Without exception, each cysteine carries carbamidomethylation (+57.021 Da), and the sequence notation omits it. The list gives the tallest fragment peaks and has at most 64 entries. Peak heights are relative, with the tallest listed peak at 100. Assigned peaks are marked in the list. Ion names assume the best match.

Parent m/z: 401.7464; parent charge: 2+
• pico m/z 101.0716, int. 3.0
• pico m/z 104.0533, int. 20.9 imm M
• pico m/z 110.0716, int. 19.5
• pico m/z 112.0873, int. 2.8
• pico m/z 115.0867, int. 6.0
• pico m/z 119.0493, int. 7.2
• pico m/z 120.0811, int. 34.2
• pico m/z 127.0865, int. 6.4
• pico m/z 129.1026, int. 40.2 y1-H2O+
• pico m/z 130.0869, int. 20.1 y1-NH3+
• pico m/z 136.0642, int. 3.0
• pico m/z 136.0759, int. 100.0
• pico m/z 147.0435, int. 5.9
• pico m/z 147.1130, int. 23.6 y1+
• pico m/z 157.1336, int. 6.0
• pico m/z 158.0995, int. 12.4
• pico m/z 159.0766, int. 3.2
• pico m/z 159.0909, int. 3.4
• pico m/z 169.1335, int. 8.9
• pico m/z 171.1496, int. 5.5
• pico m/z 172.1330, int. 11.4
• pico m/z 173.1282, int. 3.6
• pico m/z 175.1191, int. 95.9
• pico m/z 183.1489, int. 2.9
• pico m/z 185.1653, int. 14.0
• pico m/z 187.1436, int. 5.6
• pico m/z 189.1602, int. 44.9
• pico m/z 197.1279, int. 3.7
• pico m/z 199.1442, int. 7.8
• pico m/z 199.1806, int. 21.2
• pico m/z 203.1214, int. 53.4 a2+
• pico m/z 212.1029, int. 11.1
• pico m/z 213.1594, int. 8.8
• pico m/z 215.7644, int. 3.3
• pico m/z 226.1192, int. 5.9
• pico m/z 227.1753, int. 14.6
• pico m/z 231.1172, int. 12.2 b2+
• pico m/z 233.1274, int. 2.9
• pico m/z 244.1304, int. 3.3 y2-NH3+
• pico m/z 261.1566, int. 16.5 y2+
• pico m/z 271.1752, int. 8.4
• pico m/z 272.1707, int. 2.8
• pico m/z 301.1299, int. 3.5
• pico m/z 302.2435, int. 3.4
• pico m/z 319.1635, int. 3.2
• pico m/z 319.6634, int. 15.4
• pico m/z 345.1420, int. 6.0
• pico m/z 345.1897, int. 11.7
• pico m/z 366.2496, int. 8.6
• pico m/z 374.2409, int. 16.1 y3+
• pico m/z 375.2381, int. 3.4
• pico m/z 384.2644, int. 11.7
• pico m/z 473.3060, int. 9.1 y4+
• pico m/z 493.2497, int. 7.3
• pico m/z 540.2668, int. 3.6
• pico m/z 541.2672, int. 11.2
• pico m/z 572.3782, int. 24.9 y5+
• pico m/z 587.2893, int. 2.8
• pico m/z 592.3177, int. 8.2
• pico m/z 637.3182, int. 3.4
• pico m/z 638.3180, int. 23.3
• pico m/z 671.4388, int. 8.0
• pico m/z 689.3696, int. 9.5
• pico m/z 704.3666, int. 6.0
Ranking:
- MVVVLNK 98%
Elemental formula: C36H67N9O9S | Error: +0.0 ppm | Bond coverage: 5 of 6 | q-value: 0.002 | Residues whose order the peaks leave open: M1-V2

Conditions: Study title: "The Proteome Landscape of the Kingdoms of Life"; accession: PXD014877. Experimental condition: organism: Gallus gallus; fraction: high-pH fraction 7. Cleavage enzyme: trypsin. Instrument: Q Exactive, HCD.